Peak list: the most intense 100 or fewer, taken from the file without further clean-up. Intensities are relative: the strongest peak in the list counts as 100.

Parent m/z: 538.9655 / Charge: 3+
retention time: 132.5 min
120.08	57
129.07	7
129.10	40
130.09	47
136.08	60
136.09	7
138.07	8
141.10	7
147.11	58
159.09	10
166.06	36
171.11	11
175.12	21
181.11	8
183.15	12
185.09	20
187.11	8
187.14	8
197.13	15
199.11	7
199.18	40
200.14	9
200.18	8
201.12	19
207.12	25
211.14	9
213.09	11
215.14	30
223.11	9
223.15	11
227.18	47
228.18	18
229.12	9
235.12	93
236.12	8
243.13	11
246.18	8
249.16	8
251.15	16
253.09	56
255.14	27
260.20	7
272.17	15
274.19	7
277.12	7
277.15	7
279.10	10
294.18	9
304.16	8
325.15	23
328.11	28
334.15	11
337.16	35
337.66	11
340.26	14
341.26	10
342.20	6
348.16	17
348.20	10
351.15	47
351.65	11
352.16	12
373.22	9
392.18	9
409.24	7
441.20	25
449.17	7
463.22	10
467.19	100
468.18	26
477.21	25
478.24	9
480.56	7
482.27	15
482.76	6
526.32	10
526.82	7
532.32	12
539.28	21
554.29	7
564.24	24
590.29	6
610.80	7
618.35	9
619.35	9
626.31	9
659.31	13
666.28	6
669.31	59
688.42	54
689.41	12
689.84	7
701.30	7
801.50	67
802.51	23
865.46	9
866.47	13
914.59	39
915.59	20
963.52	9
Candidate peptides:
1. HDVDPHLLGVFLPR 0.99
PTMs: none
Theoretical neutral mass: 1613.8678 Da
Precursor error: +4.2 ppm
Explained intensity: 33%
Backbone bonds with an ion: 10 of 13
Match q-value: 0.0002
Source protein: Thyroglobulin type-1 domain-containing protein (test-1, O44466)
Observed mass: 1613.875 Da
Stretches of unproven order: H1-D2, G9-V10, F11-L12
Ion assignments:
120.08 imm. F
175.12 y1
253.09 b2
255.14 y2-NH3
272.17 y2
304.16 int GVF
334.15 b3-H2O
348.20 int PHL
351.15 b6(2+)
351.65 b6(2+) M+1
352.16 b3
449.17 b4-H2O
467.19 b4
526.32 y9(2+)
526.82 y9(2+) M+1
532.32 y4
564.24 b5
688.42 y6
701.30 b6
801.50 y7
802.51 y7 M+1
914.59 y8
915.59 y8 M+1

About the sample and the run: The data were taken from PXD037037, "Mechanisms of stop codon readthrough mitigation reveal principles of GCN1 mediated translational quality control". Species listed for the study: Caenorhabditis elegans and Homo sapiens. Proteolysis: trypsin. Fragmentation by HCD; spectra measured on Q Exactive HF.